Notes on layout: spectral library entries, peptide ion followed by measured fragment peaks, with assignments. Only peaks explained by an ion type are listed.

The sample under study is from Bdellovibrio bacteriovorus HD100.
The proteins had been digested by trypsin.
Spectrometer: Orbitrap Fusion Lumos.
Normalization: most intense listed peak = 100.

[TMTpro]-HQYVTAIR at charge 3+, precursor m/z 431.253
110.071 15 imm H
136.076 21 imm Y
175.119 25 y1
221.640 17 b1++
271.176 14 y2-NH3
271.672 15 y5-NH3++
285.669 65 b2++
288.203 6 y2
305.214 19 intact tag
353.203 18 y6-NH3++
359.240 13 y3
367.201 13 b3++
414.278 36 a1
416.736 14 b4++
442.273 100 b1
443.261 8 y4-NH3
460.287 75 y4
541.345 3 y5-H2O
542.336 5 a2
559.355 59 y5
570.331 19 b2
704.409 1 y6-H2O
705.400 4 a3
722.419 47 y6
733.396 3 b3
832.465 2 b4
833.451 15 y7-NH3
850.478 15 y7
987.527 1 b6-NH3
Conf.: 0.99

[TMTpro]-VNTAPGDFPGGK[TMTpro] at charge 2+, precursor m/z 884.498
305.215 16 intact tag
376.288 20 a1
404.281 37 b1
451.319 11 y1
508.341 13 y2
518.326 25 b2
565.361 7 y3
619.374 45 b3
662.415 100 y4
672.398 11 b4-H2O
690.410 84 b4
809.482 61 y5
875.489 10 p-H2O++
959.511 34 b7
1078.584 94 y8
1106.581 21 b8
1149.625 12 y9
1364.714 11 y11
Conf.: 0.99